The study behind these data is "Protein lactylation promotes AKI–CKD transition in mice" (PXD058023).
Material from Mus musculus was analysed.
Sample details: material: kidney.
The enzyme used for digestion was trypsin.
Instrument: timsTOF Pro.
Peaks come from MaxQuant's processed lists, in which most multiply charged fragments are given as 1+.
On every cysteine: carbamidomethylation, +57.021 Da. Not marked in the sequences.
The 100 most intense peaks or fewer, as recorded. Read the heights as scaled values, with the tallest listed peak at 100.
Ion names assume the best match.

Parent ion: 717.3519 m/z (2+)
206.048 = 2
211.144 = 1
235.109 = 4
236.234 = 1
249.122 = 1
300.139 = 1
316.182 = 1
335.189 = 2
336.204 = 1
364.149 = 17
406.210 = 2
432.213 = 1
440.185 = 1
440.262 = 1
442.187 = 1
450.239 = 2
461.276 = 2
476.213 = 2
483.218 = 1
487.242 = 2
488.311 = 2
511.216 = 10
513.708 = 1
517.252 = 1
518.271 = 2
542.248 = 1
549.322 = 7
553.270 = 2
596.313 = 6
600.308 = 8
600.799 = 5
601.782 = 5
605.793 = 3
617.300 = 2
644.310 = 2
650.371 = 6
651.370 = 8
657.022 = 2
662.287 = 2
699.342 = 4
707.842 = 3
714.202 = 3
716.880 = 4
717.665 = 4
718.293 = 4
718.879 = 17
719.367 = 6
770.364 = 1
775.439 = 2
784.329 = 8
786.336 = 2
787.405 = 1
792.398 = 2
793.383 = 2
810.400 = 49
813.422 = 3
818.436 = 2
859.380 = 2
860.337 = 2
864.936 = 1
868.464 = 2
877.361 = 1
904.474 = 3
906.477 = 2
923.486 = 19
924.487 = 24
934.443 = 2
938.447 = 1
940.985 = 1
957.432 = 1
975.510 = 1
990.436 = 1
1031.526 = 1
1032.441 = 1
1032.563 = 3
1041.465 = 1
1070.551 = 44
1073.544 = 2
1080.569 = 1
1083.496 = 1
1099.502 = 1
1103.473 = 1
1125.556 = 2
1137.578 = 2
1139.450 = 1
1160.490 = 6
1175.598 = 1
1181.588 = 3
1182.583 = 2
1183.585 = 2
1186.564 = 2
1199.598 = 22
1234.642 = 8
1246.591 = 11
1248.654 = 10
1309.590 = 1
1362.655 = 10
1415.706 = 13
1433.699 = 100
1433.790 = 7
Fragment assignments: 335.189: y3 | 549.322: y4 | 650.371: y5 | 810.400: y6 | 923.486: y7 | 1070.551: y8 | 1199.598: y9 | 600.308: y9^2 | 1362.655: y10 | 235.109: b2 | 364.149: b3 | 511.216: b4 | 784.329: b6 | 1099.502: b8 | 792.398: y6-H2O | 793.383: y6-NH3 | 1181.588: y9-H2O | 1433.699: prec | 476.213: CTK[hydroxyisobutyryl] internal | 1182.583: y9-H2O iso1 | 1183.585: y9-H2O iso2
Best hit: AYEFLCTK[hydroxyisobutyryl]STK (0.85)
Mods: hydroxyisobutyrylation on K8
Molecular formula: C64H100N14O21S
Theoretical neutral mass: 1432.6908 Da
Explained intensity: 56%
Bond coverage: 8 of 10
Source protein: DnaJ heat shock protein family (Hsp40) member C13 (Dnajc13, D4AFX7)
Precursor neutral mass: 1432.689 Da